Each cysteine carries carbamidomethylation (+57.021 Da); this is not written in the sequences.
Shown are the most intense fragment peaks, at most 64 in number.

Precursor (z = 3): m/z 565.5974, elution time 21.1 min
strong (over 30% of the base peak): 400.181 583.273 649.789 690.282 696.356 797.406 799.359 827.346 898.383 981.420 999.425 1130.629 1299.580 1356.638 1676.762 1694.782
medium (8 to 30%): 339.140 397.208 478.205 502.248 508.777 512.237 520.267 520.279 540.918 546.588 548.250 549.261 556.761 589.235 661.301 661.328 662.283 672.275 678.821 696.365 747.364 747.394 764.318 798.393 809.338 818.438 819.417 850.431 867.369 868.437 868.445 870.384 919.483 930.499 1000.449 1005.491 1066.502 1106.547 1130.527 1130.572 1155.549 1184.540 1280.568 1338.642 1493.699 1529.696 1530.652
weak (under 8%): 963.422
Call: GGSHSYTHATIAN(+0.98)YSK (0.99)
Monoisotopic mass: 1693.7696 Da
Precursor error: +0.4 ppm
Share of listed intensity explained: 59%
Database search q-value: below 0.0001
Order taken from the database: G2-S3, S5-Y6, Y14-K16
Peak identities: b4 339.14 | y3 397.21 | y4 512.24 | y15 3+ 546.59 | b11 2+ 556.76 | y5 583.27 | b6 589.24 | b13 2+ 649.79 | b7-H2O 672.28 | y12 2+ 678.82 | b7 690.28 | y6 696.36 | y13 2+ 747.36 | y7 797.41 | b8-H2O 809.34 | b8 827.35 | y8-H2O 850.43 | y8 868.45 | a9 870.38 | b9 898.38 | b10-H2O 981.42 | b10 999.43 | y9 1005.49 | y10 1106.55 | b13-H2O 1280.57 | y12-H2O 1338.64 | y12 1356.64 | y13 1493.70 | b15-H2O 1530.65 | p 1694.78

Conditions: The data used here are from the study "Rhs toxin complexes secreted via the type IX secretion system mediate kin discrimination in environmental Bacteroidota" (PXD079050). Sampled organism(s): Chryseobacterium nematophagum. Sample conditions: material: culture supernatant (secreted proteins); genotype: wild type; time: overnight culture; extract: TCA precipitation. The protease here was trypsin. Acquisition was done on timsTOF HT.